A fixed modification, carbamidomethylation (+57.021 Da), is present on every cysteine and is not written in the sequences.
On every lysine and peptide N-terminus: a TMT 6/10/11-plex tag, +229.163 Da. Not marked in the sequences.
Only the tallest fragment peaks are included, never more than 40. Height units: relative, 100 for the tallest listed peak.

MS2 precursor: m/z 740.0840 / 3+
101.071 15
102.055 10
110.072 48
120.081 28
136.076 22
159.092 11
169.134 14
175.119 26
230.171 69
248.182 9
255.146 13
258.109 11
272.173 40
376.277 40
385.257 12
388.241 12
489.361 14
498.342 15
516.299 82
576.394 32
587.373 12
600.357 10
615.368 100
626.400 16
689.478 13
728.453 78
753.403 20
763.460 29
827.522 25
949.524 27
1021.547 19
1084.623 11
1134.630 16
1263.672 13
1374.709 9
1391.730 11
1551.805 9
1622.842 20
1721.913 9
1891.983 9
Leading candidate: SAQVLVQELEEHQLIPR, probability 99%
Modified residues: only the fixed ones
Chemical formula: C95[13C]4H165N26[15N]O30
Calculated mass: 2217.2320 Da
Share of listed intensity explained: 71%
Bond coverage: 14 of 16
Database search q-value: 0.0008
Source protein: Bromodomain and WD repeat-containing protein 3 (BRWD3, Q6RI45)
Location: 28-44
Protein's organism: Homo sapiens
Fragment assignments: y1 (175.119), y2 (272.173), y3 (385.257), y4 (498.342), y5 (626.400), y6 (763.460), y8 (1021.547), y9 (1134.630), y10 (1263.672), y11 (1391.730), b2 (388.241), b3 (516.299), b4 (615.368), b5 (728.453), b6 (827.522), b8 (1084.623), y2-NH3 (255.146), y11-NH3 (1374.709), a4 (587.373), int. QE (258.109), Imm-Q (101.071), Imm-E (102.055), Imm-H (110.072), whole tag (230.171)

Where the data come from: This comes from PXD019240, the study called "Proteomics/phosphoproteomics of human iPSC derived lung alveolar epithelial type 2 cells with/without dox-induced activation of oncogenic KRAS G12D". Source species: Homo sapiens. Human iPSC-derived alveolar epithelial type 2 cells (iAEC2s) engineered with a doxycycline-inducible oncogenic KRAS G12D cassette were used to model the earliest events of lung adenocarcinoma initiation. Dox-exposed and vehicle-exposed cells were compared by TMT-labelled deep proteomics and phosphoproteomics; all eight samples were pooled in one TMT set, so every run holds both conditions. Experimental condition: strain: iPSC line with NKX2-1 GFP and SFTPC tdTomato reporters; material: iPSC-derived alveolar epithelial type 2 cells; genotype: doxycycline-inducible KRAS G12D in AAVS1; extract: whole proteome; tmt mix: doxycycline vs vehicle. Protease used: trypsin. Tandem mass spectra were obtained on Q Exactive HF-X. Fragment m/z values are singly charged equivalents where a charge could be assigned, and as recorded otherwise.